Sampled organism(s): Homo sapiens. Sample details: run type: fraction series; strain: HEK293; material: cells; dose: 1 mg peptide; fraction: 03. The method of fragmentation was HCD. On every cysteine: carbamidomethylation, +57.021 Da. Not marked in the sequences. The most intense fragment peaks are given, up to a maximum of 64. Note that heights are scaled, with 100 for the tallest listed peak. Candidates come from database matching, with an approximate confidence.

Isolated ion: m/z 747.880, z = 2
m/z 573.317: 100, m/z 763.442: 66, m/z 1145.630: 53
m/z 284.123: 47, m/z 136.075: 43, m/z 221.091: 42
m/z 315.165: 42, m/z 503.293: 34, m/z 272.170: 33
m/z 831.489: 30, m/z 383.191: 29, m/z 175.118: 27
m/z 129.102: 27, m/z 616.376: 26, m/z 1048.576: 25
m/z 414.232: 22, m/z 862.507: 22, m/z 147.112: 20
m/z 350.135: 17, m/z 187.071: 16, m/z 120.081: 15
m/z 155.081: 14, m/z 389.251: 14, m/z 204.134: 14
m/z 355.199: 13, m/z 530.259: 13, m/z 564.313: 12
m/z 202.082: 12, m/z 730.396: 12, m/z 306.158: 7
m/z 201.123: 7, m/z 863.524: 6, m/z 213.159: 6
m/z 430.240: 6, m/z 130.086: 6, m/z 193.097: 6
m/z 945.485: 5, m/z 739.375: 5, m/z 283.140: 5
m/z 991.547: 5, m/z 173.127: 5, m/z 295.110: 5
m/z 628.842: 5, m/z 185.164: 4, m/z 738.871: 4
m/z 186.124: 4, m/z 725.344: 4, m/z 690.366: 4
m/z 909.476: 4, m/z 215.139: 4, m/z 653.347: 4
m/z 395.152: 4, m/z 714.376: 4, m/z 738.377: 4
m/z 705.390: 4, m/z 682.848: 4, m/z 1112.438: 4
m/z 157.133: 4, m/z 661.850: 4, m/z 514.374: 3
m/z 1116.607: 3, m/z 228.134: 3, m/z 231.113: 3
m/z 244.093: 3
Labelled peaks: 204.134 is y2, 389.251 is y4, 503.293 is y5, 616.376 is y6, 763.442 is y7, 862.507 is y8, 991.547 is y9, 1048.576 is y10, 1145.630 is y11, 573.317 is y11++, 221.091 is b2, 350.135 is b3, 186.124 is y2-H2O, 564.313 is y11-H2O++, 193.097 is a2, 738.871 is prec-H2O++, 739.375 is prec-NH3++, 155.081 is int. PG, 187.071 is int. GE, 228.134 is int. IN, 284.123 is int. GEP, 383.191 is int. PGEV, 530.259 is int. PGEVF, 120.081 is imm. F, 136.075 is imm. Y
Top candidate: YGEPGEVFINKGKG
Certainty: 99%
Mods: none
Elemental formula: C68H103N17O21
Monoisotopic mass: 1493.7514 Da
Explained intensity: 63%
Bond coverage: 10 of 13
Protein: Splicing factor, proline- and glutamine-rich (SFPQ, P23246)
Taxon: Homo sapiens
Measured neutral mass: 1493.745 Da